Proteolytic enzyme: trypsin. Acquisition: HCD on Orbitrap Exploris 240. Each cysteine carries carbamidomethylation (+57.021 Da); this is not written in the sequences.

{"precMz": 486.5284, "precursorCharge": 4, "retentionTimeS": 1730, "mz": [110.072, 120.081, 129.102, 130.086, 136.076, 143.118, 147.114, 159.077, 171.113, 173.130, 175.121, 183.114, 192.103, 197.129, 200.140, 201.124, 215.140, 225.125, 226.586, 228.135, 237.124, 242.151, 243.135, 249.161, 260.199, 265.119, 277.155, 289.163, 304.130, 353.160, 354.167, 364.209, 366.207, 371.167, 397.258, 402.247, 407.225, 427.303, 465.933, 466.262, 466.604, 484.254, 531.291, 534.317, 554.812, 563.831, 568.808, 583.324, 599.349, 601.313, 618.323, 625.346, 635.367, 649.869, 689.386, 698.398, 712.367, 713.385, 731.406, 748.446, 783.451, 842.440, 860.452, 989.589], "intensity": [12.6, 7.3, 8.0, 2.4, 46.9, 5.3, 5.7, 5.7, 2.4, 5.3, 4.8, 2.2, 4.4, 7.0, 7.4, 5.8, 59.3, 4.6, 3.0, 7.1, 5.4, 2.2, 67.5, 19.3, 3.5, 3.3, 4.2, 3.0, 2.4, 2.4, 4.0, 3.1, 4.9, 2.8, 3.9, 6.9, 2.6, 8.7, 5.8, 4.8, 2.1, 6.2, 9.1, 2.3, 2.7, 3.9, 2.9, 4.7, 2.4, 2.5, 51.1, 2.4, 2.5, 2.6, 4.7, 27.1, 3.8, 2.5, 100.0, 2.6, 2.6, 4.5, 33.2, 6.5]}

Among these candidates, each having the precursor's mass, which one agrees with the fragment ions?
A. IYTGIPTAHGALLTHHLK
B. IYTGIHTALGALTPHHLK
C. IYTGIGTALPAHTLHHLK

A: IYTGIPTAHGALLTHHLK. Matching b and y ions: 15 for A, 9 for B and 10 for C.

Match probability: 99%
Peak identities: 147.114 -> y1; 260.199 -> y2; 397.258 -> y3; 534.317 -> y4; 635.367 -> y5; 748.446 -> y6; 989.589 -> y9; 563.831 -> y10 2+; 599.349 -> y11 2+; 649.869 -> y12 2+; 698.398 -> y13 2+; 465.933 -> y13 3+; 783.451 -> y15 2+; 277.155 -> b2; 842.440 -> b16 2+; 129.102 -> y1-H2O; 130.086 -> y1-NH3; 366.207 -> y6-NH3 2+; 689.386 -> y13-H2O 2+; 249.161 -> a2; 143.118 -> internal-GI-CO; 159.077 -> internal-TG; 171.113 -> internal-GI; 197.129 -> internal-LT-H2O; 215.140 -> internal-LT; 237.124 -> internal-YT-CO; 242.151 -> internal-GAL; 265.119 -> internal-YT; 110.072 -> H immonium; 136.076 -> Y immonium